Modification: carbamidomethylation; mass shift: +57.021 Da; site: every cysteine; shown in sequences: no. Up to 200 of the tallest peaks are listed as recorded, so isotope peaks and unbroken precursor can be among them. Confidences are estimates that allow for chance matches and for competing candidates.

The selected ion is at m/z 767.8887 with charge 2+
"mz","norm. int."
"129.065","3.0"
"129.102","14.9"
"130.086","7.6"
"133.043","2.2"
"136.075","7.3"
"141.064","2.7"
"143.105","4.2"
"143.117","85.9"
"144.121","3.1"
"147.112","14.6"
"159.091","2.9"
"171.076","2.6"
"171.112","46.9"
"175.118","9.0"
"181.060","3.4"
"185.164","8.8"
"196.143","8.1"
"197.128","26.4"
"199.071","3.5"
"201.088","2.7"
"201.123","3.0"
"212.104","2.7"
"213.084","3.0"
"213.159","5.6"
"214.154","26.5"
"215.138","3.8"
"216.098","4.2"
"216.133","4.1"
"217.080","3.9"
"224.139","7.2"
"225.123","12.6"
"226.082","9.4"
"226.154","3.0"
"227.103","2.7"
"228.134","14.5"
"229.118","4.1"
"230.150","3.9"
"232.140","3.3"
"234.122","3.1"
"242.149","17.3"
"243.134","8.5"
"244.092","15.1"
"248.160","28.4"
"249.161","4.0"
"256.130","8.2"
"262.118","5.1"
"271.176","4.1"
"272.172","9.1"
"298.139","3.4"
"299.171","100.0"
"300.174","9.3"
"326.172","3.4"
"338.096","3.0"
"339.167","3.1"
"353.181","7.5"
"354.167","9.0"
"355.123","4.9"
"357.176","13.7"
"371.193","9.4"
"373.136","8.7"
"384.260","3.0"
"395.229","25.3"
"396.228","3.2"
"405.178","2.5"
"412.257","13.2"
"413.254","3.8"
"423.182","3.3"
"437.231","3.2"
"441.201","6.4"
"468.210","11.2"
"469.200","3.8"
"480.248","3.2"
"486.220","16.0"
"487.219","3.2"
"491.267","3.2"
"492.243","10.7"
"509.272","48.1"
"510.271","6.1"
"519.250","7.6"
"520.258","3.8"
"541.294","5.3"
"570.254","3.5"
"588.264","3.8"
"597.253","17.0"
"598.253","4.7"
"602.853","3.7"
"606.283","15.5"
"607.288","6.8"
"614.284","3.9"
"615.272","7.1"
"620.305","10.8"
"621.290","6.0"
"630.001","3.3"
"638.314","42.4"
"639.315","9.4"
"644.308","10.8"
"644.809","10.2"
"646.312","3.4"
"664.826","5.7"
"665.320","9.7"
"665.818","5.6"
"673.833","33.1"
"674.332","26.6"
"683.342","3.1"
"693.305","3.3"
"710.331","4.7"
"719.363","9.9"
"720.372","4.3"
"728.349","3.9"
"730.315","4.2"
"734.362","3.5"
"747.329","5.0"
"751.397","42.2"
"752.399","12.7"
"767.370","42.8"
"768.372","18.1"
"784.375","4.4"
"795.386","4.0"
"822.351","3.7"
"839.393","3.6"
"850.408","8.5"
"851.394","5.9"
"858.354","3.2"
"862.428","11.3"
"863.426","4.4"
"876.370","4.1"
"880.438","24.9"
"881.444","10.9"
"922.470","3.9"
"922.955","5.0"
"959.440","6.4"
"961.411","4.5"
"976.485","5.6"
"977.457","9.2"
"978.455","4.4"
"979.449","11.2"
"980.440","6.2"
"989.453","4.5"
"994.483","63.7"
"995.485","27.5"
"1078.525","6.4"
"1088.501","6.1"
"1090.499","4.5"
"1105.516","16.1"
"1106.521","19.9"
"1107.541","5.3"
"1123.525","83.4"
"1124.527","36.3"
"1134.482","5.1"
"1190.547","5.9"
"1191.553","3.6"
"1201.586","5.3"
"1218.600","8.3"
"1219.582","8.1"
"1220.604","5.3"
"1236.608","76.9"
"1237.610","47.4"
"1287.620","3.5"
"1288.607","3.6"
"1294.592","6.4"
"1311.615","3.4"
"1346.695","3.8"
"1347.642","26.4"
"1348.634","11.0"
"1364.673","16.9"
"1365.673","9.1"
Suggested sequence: AVQLENELENFTK
Posterior probability: 99%
Next best: none in contention
Modifications: none; Elemental formula: C67H107N17O24; Explained intensity: 69%; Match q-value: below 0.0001; Taxon: Homo sapiens; Neutral mass: 1533.763 Da
What each peak is: b3 (299.171); a2 (143.117); y9 (1123.525); y10 (1236.608); y8 (994.483); y4 (509.272); y10 iso1 (1237.610); b2 (171.112); y5 (638.314); y6 (751.397); y9 iso1 (1124.527); y11-18(2+) (673.833); y2 (248.160); y8 iso1 (995.485); y11-18(2+) iso1 (674.332); int QL-28 (214.154); y11-17 (1347.642); y3 (395.229); y7 (880.438); y9-18 iso1 (1106.521); int QL (242.149); y11 (1364.673); y9-18 (1105.516); int LENE (486.220); int EN (244.092); y1-18 (129.102); y1 (147.112); int VQ (228.134); int LEN (357.176); b4 (412.257); y6 iso1 (752.399); int LE-18 (225.123); y7-18 (862.428); y7 iso1 (881.444); y5-18 (620.305); y4-17 (492.243); int EN-18 (226.082); int QLE (371.193); y5 iso1 (639.315); b3 iso1 (300.174); y8-17 (977.457); y11 iso1 (1365.673); int ENE (373.136); int LE (243.134); y10-18 (1218.600); y10-17 (1219.582); y1-17 (130.086); int QLE-18 (353.181); y4 iso1 (510.271); y5-17 (621.290); b5 (541.294); int NF (262.118); int ENE-18 (355.123); y7-18 iso1 (863.426); b7 (784.375); y8-17 iso1 (978.455); int EN-28 (216.098); a3 (271.176); y2 iso1 (249.161); y2-18 (230.150); int LE-28 (215.138); y6-17 (734.362); b11 (1287.620); int LENE iso1 (487.219); a2 iso1 (144.121); int NF-28 (234.122); int LEN-18 (339.167); a4 (384.260)

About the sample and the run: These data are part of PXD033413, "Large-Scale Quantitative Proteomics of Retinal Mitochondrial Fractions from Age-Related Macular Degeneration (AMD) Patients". The specimen is from Homo sapiens. Experimental condition: material: retinal pigment epithelium, organelle-enriched fraction; clinical group: no AMD (Minnesota Grading System stage 1). Proteolysis was carried out with trypsin. Instrument used: Orbitrap Fusion Lumos.